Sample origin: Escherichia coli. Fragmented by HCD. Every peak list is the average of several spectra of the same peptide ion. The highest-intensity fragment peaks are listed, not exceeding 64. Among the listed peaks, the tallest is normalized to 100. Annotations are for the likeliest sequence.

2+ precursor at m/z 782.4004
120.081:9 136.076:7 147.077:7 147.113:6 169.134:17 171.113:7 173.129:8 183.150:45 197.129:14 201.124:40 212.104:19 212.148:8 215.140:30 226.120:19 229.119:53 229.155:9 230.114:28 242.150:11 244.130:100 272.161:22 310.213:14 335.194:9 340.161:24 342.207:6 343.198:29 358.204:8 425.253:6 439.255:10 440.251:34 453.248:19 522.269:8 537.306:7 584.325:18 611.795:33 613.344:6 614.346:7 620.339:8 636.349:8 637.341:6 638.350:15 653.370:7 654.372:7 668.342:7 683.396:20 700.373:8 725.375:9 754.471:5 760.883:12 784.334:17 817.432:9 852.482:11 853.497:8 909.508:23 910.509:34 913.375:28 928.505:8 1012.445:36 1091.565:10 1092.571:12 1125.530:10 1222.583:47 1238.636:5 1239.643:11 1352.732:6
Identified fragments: 147.11 y1, 201.12 a2, 229.12 b2, 310.21 PLV internal, 335.19 y3, 342.21 b3, 439.26 b4, 611.80 y11(2+), 668.34 y12(2+), 784.33 y7, 913.38 y8, 1012.45 y9, 1125.53 y10, 1222.58 y11
Proposed sequence: DLLPLVEGC(+57.02)TV(+31.99)STK
Chance of being right: 0.99
Runners-up: n/a
Mods: carbamidomethylation on C9 and dioxidation on V11
Molecular formula: C66H114N16O25S
Monoisotopic mass: 1562.7862 Da
Matched intensity: 29%
Cleavages seen: 8 of 13
Organism: Escherichia coli